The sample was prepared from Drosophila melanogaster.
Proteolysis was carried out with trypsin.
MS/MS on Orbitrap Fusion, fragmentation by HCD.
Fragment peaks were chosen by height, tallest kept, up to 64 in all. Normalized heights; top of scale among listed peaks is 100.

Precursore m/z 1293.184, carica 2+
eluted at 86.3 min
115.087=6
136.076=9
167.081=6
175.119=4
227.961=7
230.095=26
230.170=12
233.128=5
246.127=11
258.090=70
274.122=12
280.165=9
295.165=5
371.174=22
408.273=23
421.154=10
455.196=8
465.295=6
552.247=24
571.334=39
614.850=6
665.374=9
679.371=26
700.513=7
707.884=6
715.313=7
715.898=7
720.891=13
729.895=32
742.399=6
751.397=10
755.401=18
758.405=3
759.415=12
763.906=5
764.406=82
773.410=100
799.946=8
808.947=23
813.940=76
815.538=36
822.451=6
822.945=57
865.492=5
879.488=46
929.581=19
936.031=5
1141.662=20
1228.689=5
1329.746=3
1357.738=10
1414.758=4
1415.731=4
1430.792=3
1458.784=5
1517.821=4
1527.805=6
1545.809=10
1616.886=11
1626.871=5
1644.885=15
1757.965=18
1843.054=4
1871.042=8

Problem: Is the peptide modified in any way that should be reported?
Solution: Yes, it bears a TMT 6/10/11-plex tag on the N-terminus, a TMT 6/10/11-plex tag on K2 and carbamidomethylation on C16.

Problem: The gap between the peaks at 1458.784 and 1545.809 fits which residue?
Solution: A residue mass of 87.032, that of serine (S), matches the observed gap of 87.025.

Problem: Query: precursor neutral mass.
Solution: 2584.353 Da [(m/z − 1.00728) × 2].

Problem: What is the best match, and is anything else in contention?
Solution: [TMT6plex]-LK[TMT6plex]DNPDSETSVLLYPC[Carbamidomethyl]LY, confident

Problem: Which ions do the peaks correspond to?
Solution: 773.41 (b10^2), 764.41 (b10-18^2), 813.94 (b11-18^2), 258.09 (int(PC[Carbamidomethyl])), 822.95 (b11^2), 879.49 (b12^2), 815.54 (b3), 729.90 (b9^2), 230.10 (int(PC[Carbamidomethyl]-28)), 552.25 (y4), 371.17 (int(PC[Carbamidomethyl]L)), 1141.66 (b6), 929.58 (b4), 1757.97 (b12), 1644.89 (b11), 720.89 (b9-18^2), 274.12 (int(C[Carbamidomethyl]L)), 230.17 (intact tag), 246.13 (int(C[Carbamidomethyl]L-28)), 1616.89 (a11), 1357.74 (b8), 421.15 (int(YPC[Carbamidomethyl])), 1545.81 (b10), 136.08 (Imm-Y), 1871.04 (b13), 455.20 (y3), 715.31 (y5), 700.51 (b2), 1527.81 (b10-18), 1626.87 (b11-18), 1228.69 (b7), 936.03 (b13^2), 1458.78 (b9), 295.17 (y2), 1843.05 (a13), 1517.82 (a10), 1430.79 (a9), 1329.75 (a8)

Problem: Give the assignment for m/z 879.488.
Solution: m/z 879.488, ion b12^2, the first 12 residues (LKDNPDSETSVL), charge 2+.

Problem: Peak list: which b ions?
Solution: b2, b3, b4, b6, b7, b8, b9, b10, b11, b12 and b13.

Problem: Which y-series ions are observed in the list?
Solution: y2, y3, y4 and y5.

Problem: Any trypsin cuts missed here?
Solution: 1, namely after K2.